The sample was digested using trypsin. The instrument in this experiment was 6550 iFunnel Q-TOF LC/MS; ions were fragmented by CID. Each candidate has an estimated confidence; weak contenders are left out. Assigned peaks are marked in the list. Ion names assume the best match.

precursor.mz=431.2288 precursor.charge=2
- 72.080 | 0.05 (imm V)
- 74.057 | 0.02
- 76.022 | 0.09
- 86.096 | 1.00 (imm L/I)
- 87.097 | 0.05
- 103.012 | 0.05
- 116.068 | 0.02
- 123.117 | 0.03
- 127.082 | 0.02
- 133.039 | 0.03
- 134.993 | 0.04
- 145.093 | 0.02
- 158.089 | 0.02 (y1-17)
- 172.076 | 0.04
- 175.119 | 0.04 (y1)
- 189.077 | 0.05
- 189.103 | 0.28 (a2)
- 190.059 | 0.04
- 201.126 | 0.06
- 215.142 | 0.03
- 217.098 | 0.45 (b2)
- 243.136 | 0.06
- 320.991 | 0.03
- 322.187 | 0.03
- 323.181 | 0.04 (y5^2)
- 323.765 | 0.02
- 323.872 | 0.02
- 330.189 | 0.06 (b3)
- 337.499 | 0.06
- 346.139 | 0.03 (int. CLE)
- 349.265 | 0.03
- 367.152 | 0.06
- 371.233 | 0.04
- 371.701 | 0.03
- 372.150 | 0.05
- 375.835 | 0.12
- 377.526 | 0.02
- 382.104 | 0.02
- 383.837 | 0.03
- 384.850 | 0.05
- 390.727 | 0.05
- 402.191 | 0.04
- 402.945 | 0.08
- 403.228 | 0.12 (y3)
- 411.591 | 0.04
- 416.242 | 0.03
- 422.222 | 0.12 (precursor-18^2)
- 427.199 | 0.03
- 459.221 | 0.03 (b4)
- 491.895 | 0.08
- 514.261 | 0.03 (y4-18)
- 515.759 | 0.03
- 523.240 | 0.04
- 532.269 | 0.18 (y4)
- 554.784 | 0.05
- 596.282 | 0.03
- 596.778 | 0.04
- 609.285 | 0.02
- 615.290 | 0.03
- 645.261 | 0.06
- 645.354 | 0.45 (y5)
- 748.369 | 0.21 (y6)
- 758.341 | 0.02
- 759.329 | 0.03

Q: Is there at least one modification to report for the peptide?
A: No modifications to list.

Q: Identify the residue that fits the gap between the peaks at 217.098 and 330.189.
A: The separation is 113.091, consistent with leucine or isoleucine (L/I) at residue mass 113.084.

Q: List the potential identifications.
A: LCLEVER
Conf.: very likely

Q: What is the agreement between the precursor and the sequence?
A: The calculated m/z equals 431.2286; accordingly, the error equals +0.5 ppm.